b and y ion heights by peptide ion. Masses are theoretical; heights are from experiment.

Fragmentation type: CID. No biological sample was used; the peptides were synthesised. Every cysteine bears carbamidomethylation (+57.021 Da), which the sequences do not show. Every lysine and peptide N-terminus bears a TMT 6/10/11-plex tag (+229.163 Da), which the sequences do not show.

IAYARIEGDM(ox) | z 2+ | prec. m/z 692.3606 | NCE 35
343.254 100 b1
402.750 50 b5^2+
523.813 450 b7^2+
609.838 999 b9^2+
1041.467 100 y9

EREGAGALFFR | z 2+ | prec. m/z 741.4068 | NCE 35
322.187 50 y2
359.213 100 b1
386.711 25 b5^2+
415.222 100 b6^2+
450.740 50 b7^2+
469.256 75 y3
507.283 100 b8^2+
515.314 250 b2
562.304 999 y10^2+
580.817 450 b9^2+
582.340 50 y4
644.357 325 b3
653.377 100 y5
654.351 475 b10^2+
710.398 724 y6
772.415 75 b5
781.436 75 y7
829.437 50 b6
838.457 500 y8
900.474 75 b7
967.500 400 y9
1013.558 125 b8
1123.601 75 y10
1160.626 150 b9
1307.695 475 b10

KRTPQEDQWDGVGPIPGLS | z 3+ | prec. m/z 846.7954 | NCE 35
373.208 120 y4
640.366 20 y7
657.383 30 b7^2+
796.456 30 y9
814.451 20 b9^2+
871.965 150 b10^2+
900.476 20 b11^2+
950.010 160 b12^2+
978.521 60 b13^2+
1027.047 10 b14^2+
1069.688 70 b5
1083.589 999 b15^2+
1160.626 30 b17^2+

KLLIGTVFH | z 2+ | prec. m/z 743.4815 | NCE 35
303.145 160 y2
393.729 10 y7^2+
402.214 70 y3
463.844 50 b4^2+
492.355 50 b5^2+
503.261 20 y4
542.878 420 b6^2+
560.283 120 y5
587.428 100 b1
592.413 999 b7^2+
665.947 729 b8^2+
673.367 50 y6
700.512 70 b2
786.451 30 y7
813.596 140 b3
899.535 40 y8
926.680 240 b4
983.702 40 b5
1084.749 120 b6
1183.818 310 b7
1330.886 490 b8

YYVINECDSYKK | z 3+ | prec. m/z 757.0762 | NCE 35
367.270 41 y2^2+
376.276 144 y1
393.234 144 b1
448.802 51 y3^2+
492.318 999 y4^2+
549.832 62 y5^2+
556.297 206 b2
629.847 206 y6^2+
655.365 268 b3
694.368 82 y7^2+
733.534 93 y2
768.449 155 b4
807.932 360 y9^2+
857.466 247 y10^2+
882.492 72 b5
896.597 41 y3
938.998 474 y11^2+
947.477 155 b11^2+
983.629 113 y4
1011.535 196 b6
1098.656 41 y5
1171.566 21 b7
1258.687 21 y6
1286.592 340 b8
1373.625 10 b9
1387.729 10 y7
1501.772 31 y8
1536.688 10 b10

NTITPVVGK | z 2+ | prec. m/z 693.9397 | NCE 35
316.221 30 y4^2+
344.213 140 b1
376.276 100 y1
433.297 310 y2
445.261 260 b2
532.366 230 y3
558.345 440 b3
631.434 90 y4
659.393 699 b4
728.487 999 y5
756.445 10 b5
829.534 589 y6
855.514 150 b6
942.619 180 y7
954.582 160 b7
1011.604 50 b8
1043.666 150 y8

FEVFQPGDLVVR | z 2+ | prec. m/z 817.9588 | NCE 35
274.187 20 y2
373.256 20 y3
377.239 190 b1
378.224 70 y7^2+
486.340 999 y4
506.281 549 b2
601.367 30 y5
605.350 360 b3
658.388 20 y6
752.418 300 b4
755.441 549 y7
880.477 649 b5
883.500 140 y8
977.529 20 b6
1030.568 250 y9
1034.551 20 b7
1129.636 160 y10
1149.578 340 b8
1258.679 80 y11
1262.662 30 b9
1361.730 20 b10
1460.799 40 b11

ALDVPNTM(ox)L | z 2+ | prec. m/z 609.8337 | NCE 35
279.137 64 y2
380.185 48 y3
414.291 16 b2
494.228 16 y4
529.318 97 b3
591.281 919 y5
628.387 999 b4
690.349 32 y6
805.376 16 y7
839.482 113 b6
940.530 113 b7

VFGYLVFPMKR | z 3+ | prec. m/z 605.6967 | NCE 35
175.119 39 y1
329.239 196 b1
380.739 235 y4^2+
476.307 98 b2
503.807 118 y6^2+
532.377 39 y2
533.328 118 b3
560.349 98 y7^2+
641.881 39 y8^2+
663.417 39 y3
670.392 294 y9^2+
696.392 450 b4
743.926 999 y10^2+
760.470 490 y4
809.476 627 b5
820.986 274 b10^2+
907.539 313 y5
908.544 607 b6
1006.607 118 y6
1055.613 137 b7
1119.691 59 y7